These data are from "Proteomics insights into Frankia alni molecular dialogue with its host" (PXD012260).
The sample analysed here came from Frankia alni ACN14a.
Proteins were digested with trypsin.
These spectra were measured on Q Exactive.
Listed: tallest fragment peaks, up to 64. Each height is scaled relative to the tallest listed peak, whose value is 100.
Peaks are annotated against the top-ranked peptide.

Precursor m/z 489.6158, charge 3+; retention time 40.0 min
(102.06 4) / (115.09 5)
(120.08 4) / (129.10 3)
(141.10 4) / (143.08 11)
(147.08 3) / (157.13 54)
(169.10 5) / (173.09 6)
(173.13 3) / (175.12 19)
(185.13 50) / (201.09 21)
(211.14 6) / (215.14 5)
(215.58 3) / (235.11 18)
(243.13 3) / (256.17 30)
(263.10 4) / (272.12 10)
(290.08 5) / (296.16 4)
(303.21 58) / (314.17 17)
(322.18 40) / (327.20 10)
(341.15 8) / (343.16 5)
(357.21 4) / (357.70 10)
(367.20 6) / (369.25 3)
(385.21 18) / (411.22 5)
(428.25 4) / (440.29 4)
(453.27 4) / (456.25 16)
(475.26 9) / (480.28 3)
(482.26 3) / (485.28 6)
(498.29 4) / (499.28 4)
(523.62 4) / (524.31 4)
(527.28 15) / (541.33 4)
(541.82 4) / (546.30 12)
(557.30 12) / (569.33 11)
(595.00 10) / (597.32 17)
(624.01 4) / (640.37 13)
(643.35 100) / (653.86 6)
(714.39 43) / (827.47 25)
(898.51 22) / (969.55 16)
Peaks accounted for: 102.06 [immonium E], 115.09 [internal AA-CO], 141.10 [internal AP-CO], 143.08 [internal AA], 157.13 [a2+], 169.10 [internal AP], 173.09 [internal AE-CO], 175.12 [y1+], 185.13 [b2+], 201.09 [internal AE], 215.14 [internal EL-CO], 243.13 [internal EL], 256.17 [b3+], 272.12 [internal AAE], 296.16 [internal AEL-H2O], 303.21 [y2+], 314.17 [internal AEL], 322.18 [y6++], 327.20 [internal AALA], 341.15 [internal PAGD], 357.21 [a4+], 357.70 [y7++], 367.20 [b4-H2O+], 369.25 [internal LAAL], 385.21 [b4+], 475.26 [y4+], 480.28 [b5-H2O+], 485.28 [y10++], 498.29 [b5+], 541.33 [a6+], 541.82 [y11++], 546.30 [y5+], 569.33 [b6+], 640.37 [b7+], 643.35 [y6+], 714.39 [y7+], 827.47 [y8+], 898.51 [y9+], 969.55 [y10+]
Top candidate: LAAELAALAPAGDKR (prob. 99%)
Theoretical neutral mass: 1465.8253 Da; Mass error: +0.2 ppm; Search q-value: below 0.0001; From protein: Phosphoketolase (FRAAL3470, Q0RK45); Species: Frankia alni; Neutral mass: 1465.826 Da